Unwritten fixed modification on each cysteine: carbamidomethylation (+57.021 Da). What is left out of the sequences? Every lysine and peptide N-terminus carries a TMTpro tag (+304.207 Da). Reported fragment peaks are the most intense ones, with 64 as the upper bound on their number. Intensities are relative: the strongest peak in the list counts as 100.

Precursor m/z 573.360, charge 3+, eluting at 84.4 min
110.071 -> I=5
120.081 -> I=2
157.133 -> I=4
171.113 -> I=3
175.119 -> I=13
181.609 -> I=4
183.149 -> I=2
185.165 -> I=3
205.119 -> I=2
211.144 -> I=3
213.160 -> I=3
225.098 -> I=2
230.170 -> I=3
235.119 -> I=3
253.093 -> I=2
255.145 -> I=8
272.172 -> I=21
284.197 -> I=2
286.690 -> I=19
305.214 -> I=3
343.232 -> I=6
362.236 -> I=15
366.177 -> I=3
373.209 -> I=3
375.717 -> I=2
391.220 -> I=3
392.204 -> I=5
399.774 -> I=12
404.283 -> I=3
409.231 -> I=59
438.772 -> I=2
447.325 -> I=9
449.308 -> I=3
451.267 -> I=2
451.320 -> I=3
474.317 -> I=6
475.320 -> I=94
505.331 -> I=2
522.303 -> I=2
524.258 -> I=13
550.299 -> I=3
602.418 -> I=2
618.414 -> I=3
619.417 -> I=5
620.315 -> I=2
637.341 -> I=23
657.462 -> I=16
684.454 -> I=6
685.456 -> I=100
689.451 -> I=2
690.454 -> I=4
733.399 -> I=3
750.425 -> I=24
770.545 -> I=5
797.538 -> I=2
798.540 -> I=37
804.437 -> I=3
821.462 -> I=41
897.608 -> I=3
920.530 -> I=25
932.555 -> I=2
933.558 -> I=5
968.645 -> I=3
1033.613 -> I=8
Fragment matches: 175.119 -> y1+ | 272.172 -> y2+ | 409.231 -> y3+ | 205.119 -> y3++ | 524.258 -> y4+ | 637.341 -> y5+ | 750.425 -> y6+ | 375.717 -> y6++ | 821.462 -> y7+ | 920.530 -> y8+ | 1033.613 -> y9+ | 362.236 -> b1+ | 475.320 -> b2+ | 685.456 -> b4+ | 798.540 -> b5+ | 897.608 -> b6+ | 968.645 -> b7+ | 255.145 -> y2-NH3+ | 391.220 -> y3-H2O+ | 392.204 -> y3-NH3+ | 620.315 -> y5-NH3+ | 733.399 -> y6-NH3+ | 804.437 -> y7-NH3+ | 447.325 -> a2+ | 657.462 -> a4+ | 770.545 -> a5+ | 171.113 -> int VA | 183.149 -> int LP-CO | 185.165 -> int LV-CO | 211.144 -> int LP | 213.160 -> int LV | 225.098 -> int DH-CO | 235.119 -> int HP | 253.093 -> int DH | 284.197 -> int LVA | 366.177 -> int LDH | 110.071 -> imm. H | 305.214 -> whole tag
First choice: GLPLLVALLDHPR [near certain, 99%]
Chemical formula: C74[13C]7H137N19[15N]2O19; Share of listed intensity explained: 84%; Backbone bonds with an ion: 11 of 12; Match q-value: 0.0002; Organism: Homo sapiens; Observed mass: 1717.058 Da

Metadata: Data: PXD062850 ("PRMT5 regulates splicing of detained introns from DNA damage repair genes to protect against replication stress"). The sample comes from Homo sapiens. Experimental condition: material: Merkel cell carcinoma cells. The enzyme used for digestion was trypsin. MS instrument: Orbitrap Eclipse | fragmentation: HCD.